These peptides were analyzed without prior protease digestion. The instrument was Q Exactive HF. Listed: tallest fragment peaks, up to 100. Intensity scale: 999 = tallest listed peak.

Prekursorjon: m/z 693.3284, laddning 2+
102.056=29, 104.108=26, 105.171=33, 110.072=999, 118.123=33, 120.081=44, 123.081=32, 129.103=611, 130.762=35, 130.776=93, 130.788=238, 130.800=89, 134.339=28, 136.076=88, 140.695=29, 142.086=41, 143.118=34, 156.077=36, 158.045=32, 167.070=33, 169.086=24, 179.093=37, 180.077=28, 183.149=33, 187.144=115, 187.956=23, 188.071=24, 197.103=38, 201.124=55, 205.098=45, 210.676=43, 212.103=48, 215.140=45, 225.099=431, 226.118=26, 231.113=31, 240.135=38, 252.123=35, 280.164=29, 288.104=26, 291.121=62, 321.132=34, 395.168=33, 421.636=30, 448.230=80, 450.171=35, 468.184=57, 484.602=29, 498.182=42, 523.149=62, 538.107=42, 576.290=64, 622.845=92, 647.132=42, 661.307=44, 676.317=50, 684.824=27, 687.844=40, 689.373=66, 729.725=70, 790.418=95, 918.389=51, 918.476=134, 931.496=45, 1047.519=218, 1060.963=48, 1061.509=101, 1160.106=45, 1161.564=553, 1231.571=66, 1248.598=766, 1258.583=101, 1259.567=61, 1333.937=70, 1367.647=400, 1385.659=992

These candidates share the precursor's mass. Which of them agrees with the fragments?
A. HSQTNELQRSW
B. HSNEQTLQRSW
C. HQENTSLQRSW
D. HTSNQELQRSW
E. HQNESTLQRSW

B.

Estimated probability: 0.99
Explained peaks: [(110.072, "Imm-H"), (1385.659, "precursor"), (1248.598, "y(10)"), (1161.564, "y(9)"), (225.099, "b(2)"), (1047.519, "y(8)"), (918.476, "y(7)"), (187.144, "int TL-28"), (790.418, "y(6)"), (448.230, "y(3)"), (689.373, "y(5)"), (1231.571, "y(10)-17"), (576.290, "y(4)"), (468.184, "b(4)"), (205.098, "y(1)"), (215.140, "int TL"), (197.103, "a(2)"), (450.171, "b(4)-18"), (321.132, "b(3)-18"), (102.056, "Imm-E"), (684.824, "precursor-17(2+)")]